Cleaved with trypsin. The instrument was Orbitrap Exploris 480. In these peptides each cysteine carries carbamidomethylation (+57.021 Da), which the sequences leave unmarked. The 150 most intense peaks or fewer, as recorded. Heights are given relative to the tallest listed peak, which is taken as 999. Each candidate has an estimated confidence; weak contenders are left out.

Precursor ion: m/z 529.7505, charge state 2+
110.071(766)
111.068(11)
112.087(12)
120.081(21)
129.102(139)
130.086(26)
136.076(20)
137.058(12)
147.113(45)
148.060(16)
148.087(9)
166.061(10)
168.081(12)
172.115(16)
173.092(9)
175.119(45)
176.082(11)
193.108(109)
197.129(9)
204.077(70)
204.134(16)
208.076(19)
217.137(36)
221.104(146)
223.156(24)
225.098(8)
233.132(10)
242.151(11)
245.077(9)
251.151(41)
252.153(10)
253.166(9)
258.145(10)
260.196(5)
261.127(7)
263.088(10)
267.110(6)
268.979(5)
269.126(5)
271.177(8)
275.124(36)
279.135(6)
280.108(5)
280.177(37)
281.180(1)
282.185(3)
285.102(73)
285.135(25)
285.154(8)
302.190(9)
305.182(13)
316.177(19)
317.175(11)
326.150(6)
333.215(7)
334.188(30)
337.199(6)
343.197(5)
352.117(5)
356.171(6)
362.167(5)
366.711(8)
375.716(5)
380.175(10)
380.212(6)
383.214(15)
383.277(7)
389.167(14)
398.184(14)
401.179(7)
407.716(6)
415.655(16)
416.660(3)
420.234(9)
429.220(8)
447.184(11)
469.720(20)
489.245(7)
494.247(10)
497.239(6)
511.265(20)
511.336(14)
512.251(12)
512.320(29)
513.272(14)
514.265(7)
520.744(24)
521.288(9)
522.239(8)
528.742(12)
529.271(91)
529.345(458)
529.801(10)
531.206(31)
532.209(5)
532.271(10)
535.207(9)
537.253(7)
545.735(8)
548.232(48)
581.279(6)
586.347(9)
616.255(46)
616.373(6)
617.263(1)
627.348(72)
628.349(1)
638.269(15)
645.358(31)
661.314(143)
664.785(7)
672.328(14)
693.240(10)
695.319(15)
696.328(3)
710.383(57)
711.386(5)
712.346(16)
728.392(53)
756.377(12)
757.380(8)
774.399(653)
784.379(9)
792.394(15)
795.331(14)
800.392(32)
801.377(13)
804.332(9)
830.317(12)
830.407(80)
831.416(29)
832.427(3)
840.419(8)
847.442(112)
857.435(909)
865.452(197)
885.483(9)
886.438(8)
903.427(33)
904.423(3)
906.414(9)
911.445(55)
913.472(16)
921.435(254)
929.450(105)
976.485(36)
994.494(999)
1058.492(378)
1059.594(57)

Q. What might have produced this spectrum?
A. HM(+15.99)IIREDE
Probability correct: 0.99

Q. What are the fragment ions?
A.
- 110.07: imm(H)
- 112.09: imm(R-NH3)
- 148.06: y1
- 221.10: b2-CH4SO
- 245.08: y2-H2O
- 263.09: y2
- 285.10: b2
- 334.19: b5 2+
- 380.18: b3-H2O
- 383.28: internal-IIR
- 398.18: b3
- 401.18: internal-RED
- 511.27: b4
- 512.32: internal-IIRE
- 514.27: internal-IRED
- 520.74: p-H2O 2+
- 548.23: y4
- 661.31: y5
- 774.40: y6
- 847.44: b7-CH4SO
- 857.44: y7-CH4SO
- 903.43: y7-H2O
- 904.42: y7-H2O isotope
- 911.45: b7
- 921.44: y7
- 1058.49: p

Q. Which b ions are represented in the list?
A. b2, b3, b4, b5 and b7.

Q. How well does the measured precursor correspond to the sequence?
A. The expected m/z is 529.7504, making the error +0.2 ppm.

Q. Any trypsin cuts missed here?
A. After R5; 1 in total.